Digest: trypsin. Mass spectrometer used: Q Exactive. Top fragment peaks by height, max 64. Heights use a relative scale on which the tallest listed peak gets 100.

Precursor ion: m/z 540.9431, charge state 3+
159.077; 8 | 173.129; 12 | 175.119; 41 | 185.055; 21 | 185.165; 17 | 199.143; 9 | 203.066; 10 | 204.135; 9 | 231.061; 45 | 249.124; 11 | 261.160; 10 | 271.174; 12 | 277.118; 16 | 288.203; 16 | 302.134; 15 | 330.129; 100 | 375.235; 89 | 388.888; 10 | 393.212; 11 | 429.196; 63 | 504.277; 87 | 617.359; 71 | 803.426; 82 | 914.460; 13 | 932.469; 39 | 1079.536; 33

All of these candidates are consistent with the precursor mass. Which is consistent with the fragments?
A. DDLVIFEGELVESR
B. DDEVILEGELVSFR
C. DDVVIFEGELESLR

Answer: C
Match counts for b and y ions: 2 for A, 2 for B and 11 for C.

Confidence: very high
Peak assignments: 175.119 [y1]; 199.143 [internal-VV]; 203.066 [a2]; 231.061 [b2]; 249.124 [internal-FE-CO]; 261.160 [internal-IF]; 271.174 [y2-NH3]; 277.118 [internal-FE]; 288.203 [y2]; 302.134 [a3]; 330.129 [b3]; 375.235 [y3]; 393.212 [y7-H2O++]; 429.196 [b4]; 504.277 [y4]; 617.359 [y5]; 803.426 [y7]; 914.460 [y8-H2O]; 932.469 [y8]; 1079.536 [y9]